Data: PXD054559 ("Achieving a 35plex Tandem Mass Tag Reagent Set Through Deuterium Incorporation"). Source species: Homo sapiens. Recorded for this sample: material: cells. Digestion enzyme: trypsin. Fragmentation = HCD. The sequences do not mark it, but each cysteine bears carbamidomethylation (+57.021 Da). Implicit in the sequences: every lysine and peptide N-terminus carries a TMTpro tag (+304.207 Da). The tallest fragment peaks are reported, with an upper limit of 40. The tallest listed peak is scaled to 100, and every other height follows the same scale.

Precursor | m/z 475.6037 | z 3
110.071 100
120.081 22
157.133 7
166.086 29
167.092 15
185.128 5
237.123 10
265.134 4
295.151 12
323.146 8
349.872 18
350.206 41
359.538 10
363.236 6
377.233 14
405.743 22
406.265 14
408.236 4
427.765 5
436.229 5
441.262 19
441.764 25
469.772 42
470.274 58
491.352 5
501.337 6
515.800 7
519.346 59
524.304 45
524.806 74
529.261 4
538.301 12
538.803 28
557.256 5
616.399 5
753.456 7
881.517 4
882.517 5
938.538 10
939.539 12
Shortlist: {"TLPHGAGHLAF": "99%"}
Modified residues: only the fixed ones
Molecular formula: C60[13C]7H102N16[15N]2O16
Precursor error: -0.3 ppm
Matched intensity: 57%
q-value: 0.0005
Source protein: WD repeat-containing protein 46 (WDR46, O15213)
Protein positions: 399-409
Species: Homo sapiens
Measured neutral mass: 1423.789 Da
Termini: one end was not made by the enzyme
Stretches of unproven order: none
Peaks accounted for: 110.071 = immonium H, 120.081 = immonium F, 157.133 = int(LA-CO), 166.086 = y1, 185.128 = int(LA), 237.123 = y2, 323.146 = int(HGAG), 350.206 = y3, 377.233 = b4 2+, 405.743 = b5 2+, 406.265 = b1, 441.262 = b6 2+, 469.772 = b7 2+, 491.352 = a2, 501.337 = b2-H2O, 519.346 = b2, 538.301 = b8 2+, 557.256 = int(PHGAGH), 616.399 = b3, 753.456 = b4, 881.517 = b6, 938.538 = b7